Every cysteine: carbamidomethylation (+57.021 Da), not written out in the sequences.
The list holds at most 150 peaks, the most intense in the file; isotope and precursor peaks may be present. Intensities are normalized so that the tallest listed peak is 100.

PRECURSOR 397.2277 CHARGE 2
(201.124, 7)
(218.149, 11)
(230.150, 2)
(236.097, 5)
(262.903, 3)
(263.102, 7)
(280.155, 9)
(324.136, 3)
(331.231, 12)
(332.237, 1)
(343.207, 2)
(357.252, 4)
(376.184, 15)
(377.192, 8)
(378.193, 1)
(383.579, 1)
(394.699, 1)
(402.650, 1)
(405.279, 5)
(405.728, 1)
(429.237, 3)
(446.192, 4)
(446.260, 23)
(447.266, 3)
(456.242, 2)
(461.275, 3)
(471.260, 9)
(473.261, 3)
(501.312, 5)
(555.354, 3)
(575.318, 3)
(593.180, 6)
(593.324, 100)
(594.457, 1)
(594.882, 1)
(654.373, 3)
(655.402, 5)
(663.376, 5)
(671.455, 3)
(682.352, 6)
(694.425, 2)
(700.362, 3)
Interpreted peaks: 201.124 = b2; 218.149 = y2; 263.102 = internal-FD; 331.231 = y3; 332.237 = y3 isotope; 376.184 = internal-IFD; 429.237 = y4-NH3; 446.260 = y4; 447.266 = y4 isotope; 575.318 = y5-H2O; 593.324 = y5
Peptide: SIFDLAK, 0.98
Modifications: none | Molecular formula: C37H60N8O11 | Calculated monoisotopic mass: 792.4382 Da | Mass error: +3.4 ppm | Matched intensity: 63% | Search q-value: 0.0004 | Precursor neutral mass: 792.441 Da

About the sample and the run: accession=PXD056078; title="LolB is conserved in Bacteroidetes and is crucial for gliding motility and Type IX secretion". The material is from Flavobacterium johnsoniae. Enzyme used for proteolysis: trypsin. Mass spectrometer: timsTOF Pro.